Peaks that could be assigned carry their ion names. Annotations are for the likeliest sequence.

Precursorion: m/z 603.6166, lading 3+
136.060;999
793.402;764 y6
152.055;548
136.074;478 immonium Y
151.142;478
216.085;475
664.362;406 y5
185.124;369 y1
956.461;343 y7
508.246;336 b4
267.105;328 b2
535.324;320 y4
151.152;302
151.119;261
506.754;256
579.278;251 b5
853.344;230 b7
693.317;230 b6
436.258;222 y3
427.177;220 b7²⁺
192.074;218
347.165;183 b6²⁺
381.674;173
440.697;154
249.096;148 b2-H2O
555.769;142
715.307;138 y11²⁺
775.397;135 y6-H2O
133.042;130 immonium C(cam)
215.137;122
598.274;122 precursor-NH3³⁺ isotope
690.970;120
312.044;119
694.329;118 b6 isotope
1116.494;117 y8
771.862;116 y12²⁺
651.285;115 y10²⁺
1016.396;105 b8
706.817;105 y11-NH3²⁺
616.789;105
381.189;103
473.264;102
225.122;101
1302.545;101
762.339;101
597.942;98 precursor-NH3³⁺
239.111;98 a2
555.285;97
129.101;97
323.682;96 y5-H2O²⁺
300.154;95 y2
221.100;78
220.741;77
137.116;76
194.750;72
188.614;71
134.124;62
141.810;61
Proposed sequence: HELQANC[Carbamidomethyl]YEEVK[Label:13C(6)15N(2)]DR[Label:13C(6)15N(4)] 99%
Elemental formula: C62[13C]12H115N17[15N]6O27S
Theoretical neutral mass: 1807.8278 Da
Error: +0.1 ppm
Matched intensity: 53%
Bonds covered: 12 of 13
Organism: Homo sapiens
Measured neutral mass: 1807.828 Da

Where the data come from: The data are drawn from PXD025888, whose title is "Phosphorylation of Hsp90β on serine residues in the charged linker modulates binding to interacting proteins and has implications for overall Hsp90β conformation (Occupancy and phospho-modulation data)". Sample species: Homo sapiens. The experiment used Orbitrap Fusion as its mass spectrometer.